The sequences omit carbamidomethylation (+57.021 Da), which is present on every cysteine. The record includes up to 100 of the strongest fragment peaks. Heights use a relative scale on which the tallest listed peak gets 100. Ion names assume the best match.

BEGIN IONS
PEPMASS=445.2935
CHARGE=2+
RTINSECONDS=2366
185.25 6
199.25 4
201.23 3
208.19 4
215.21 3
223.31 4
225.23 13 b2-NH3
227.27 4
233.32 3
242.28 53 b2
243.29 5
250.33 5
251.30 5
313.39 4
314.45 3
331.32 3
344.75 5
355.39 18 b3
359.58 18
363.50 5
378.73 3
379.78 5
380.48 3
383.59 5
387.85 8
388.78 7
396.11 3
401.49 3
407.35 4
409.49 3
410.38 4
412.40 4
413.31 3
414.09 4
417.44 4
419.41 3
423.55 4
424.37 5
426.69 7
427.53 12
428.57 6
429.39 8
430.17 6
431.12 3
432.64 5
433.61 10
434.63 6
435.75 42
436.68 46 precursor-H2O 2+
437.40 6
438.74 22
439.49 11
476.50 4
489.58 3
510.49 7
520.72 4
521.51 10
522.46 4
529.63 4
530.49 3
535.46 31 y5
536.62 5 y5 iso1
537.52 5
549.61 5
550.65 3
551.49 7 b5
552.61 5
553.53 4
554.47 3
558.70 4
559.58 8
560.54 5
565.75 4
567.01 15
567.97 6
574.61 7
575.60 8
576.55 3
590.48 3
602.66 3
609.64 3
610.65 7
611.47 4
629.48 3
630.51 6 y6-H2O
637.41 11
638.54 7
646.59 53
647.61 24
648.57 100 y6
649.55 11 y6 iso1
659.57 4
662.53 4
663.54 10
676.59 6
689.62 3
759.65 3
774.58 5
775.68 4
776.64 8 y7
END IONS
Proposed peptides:
1) IQLPVVSK[Label:13C(6)] (0.95)
Modified residues: a heavy SILAC label on K8; Mass error: -1.7 ppm; Matched intensity: 34%; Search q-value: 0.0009; Source protein: Proliferation marker protein Ki-67 (MKI67, P46013); Order taken from the database: P4-V5, V6-K8

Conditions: Species: Homo sapiens. Insertional ChIP (iChIP) was used to identify proteins binding to the p16INK4A gene in the human colon cancer cell line HCT116. A LexA-binding element was knocked into the p16INK4A promoter, a 3xFLAG-tagged LexA DNA-binding domain was expressed, and heavy and light SILAC-labelled cells were mixed, immunoprecipitated with anti-FLAG and analysed by LC-MS/MS. SILAC heavy/light cells mixed, anti-FLAG iChIP, short SDS-PAGE cut into 6 gel pieces, in-gel trypsin digestion; nano-LC C18 reversed phase on LTQ Orbitrap Velos. Experimental condition: strain: HCT116; material: cells; treatment: anti-FLAG immunoprecipitation (iChIP of p16INK4A locus). The protease used was trypsin. MS instrument: LTQ Orbitrap Velos | fragmentation: CID. MS2 resolution: low (0.5 m/z tolerance).